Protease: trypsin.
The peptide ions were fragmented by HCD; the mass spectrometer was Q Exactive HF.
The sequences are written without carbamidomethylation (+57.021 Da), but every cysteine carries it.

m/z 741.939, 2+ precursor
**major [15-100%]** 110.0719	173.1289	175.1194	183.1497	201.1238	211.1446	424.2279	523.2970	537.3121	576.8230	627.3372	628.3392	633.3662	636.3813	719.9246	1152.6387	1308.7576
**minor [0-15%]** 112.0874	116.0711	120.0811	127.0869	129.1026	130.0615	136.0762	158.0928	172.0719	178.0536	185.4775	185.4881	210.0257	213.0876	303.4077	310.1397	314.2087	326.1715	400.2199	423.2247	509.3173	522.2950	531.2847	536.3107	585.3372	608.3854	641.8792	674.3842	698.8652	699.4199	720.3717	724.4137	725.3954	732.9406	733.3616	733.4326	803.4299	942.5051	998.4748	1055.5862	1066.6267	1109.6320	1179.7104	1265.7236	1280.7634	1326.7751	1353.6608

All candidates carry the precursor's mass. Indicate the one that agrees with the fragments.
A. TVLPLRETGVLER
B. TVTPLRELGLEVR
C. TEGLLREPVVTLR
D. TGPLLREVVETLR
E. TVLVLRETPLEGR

Option A: TVLPLRETGVLER. Matched b and y ions stand at 10 for A, 4 for B, 3 for C, 2 for D and 6 for E.

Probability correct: 99%
Annotated peaks:
mz,ion
175.1194,y(1)
674.3842,y(6)
803.4299,y(7)
585.3372,y(10)(2+)
641.8792,y(11)(2+)
201.1238,b(2)
314.2087,b(3)
1066.6267,b(10)
1179.7104,b(11)
1308.7576,b(12)
158.0928,y(1)-NH3
400.2199,y(3)-NH3
942.5051,y(8)-NH3
1055.5862,y(9)-NH3
1152.6387,y(10)-NH3
576.8230,y(10)-NH3(2+)
1265.7236,y(11)-NH3
633.3662,y(11)-NH3(2+)
173.1289,a(2)
1280.7634,a(12)
112.0874,R-NH3 immonium